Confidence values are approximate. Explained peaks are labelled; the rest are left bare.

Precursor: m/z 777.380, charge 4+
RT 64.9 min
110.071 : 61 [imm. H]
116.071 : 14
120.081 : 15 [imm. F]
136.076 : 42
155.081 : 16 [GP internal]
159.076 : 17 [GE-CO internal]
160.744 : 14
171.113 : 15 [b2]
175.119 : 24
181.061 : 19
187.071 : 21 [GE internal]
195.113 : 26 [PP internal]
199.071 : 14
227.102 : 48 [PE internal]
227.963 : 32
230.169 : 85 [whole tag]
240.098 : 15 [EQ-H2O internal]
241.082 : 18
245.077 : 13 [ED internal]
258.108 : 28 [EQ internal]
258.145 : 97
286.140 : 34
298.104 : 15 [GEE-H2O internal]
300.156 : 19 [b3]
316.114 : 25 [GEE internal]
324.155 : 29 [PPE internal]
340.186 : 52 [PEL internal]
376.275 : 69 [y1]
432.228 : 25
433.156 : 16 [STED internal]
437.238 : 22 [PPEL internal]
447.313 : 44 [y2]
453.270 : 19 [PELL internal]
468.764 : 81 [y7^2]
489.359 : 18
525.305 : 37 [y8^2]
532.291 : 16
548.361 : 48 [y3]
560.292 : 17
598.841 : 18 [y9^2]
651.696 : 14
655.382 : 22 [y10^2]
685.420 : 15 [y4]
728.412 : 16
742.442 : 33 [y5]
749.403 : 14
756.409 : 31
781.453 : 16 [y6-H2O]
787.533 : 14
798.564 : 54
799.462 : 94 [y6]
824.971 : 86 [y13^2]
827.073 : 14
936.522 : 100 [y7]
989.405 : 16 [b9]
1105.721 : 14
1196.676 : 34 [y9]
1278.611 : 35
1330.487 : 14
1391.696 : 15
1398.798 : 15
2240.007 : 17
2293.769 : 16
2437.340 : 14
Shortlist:
1. IGEEQSTEDAEDGPPELLFIHGGHTAK(+229.16) - 0.90
Modifications: a TMT 6/10/11-plex tag on K27 | Calculated monoisotopic mass: 3105.5094 Da | Share of listed intensity explained: 65% | Bond coverage: 14 of 26 | From protein: Chromatin assembly factor 1 p55 subunit (Caf1-55, Q24572) | Taxon: Drosophila melanogaster | Neutral mass: 3105.491 Da | Order taken from the database: I1-G2, E4-D9, A10-P14, P15-L17

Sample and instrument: In terms of species, the sample is from Drosophila melanogaster. Sample details: material: embryos; time: 18-24 h after egg laying; extract: anti-HA immunoprecipitation; mixed conditions: BRWD3-HA IP and Oregon-R control IP, 3 replicates each. Proteins were cut into peptides with trypsin. Measured on Orbitrap Fusion (HCD).